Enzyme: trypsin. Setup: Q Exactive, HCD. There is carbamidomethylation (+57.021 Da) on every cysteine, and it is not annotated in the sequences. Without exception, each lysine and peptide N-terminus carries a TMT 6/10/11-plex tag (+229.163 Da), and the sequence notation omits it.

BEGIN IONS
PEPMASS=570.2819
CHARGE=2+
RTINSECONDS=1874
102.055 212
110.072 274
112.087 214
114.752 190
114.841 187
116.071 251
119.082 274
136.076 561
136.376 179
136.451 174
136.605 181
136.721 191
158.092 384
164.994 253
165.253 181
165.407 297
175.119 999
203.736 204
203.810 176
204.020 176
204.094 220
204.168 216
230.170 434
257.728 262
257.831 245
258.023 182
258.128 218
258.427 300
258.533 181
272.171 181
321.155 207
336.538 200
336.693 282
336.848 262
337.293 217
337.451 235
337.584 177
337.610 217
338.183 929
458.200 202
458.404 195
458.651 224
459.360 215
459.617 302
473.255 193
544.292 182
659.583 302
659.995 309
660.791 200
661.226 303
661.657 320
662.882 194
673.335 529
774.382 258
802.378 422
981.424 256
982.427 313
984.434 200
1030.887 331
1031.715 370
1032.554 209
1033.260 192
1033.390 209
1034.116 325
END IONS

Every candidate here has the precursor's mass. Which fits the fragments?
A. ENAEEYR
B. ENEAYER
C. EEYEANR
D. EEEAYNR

A, that is, ENAEEYR. Match counts for b and y ions: 6 for A, 3 for B, 1 for C and 1 for D.

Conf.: 0.95
Identified fragments: 175.12 [y1], 338.18 [y2], 473.26 [b2], 544.29 [b3], 673.34 [b4], 802.38 [b5], 158.09 [y1-NH3], 321.16 [y2-NH3], 774.38 [a5], 102.06 [immonium E], 112.09 [immonium R-NH3], 136.08 [immonium Y], 230.17 [cleaved tag]